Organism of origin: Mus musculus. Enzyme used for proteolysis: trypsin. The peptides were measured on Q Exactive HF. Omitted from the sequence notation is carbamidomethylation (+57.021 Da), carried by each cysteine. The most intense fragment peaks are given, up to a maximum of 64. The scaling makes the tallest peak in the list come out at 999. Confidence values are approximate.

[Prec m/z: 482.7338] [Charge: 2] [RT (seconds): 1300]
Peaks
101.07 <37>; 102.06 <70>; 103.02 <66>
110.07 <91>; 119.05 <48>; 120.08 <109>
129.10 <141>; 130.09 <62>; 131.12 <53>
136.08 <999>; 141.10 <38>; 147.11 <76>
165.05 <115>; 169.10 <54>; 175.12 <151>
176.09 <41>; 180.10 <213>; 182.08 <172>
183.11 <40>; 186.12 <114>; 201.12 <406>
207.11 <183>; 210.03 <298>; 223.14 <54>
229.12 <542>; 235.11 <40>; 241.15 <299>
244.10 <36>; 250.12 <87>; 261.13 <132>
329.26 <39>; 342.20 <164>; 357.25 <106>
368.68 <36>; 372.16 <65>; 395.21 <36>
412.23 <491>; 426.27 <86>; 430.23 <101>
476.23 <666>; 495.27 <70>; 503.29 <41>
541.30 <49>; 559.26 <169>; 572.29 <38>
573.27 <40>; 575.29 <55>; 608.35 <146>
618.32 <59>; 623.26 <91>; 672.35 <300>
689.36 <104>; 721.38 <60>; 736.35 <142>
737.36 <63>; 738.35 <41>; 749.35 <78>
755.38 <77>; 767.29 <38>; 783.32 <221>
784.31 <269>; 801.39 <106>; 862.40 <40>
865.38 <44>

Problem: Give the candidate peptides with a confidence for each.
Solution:
- VELM[Oxidation]PGM[Oxidation]R 0.99

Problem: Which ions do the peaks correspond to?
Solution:
* 175.12 = y1
* 476.23 = y4
* 623.26 = y5
* 736.35 = y6
* 368.68 = y6^2+
* 865.38 = y7
* 229.12 = b2
* 342.20 = b3
* 412.23 = y4-CH4SO
* 559.26 = y5-CH4SO
* 672.35 = y6-CH4SO
* 801.39 = y7-CH4SO
* 201.12 = a2
* 102.06 = immonium E

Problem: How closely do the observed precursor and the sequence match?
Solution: Against the calculated m/z of 482.7332, the error is +1.3 ppm.

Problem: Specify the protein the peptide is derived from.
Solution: Protein flightless-1 homolog (Flii, Q9JJ28), residues 757 to 764.

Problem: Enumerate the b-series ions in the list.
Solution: b2 and b3.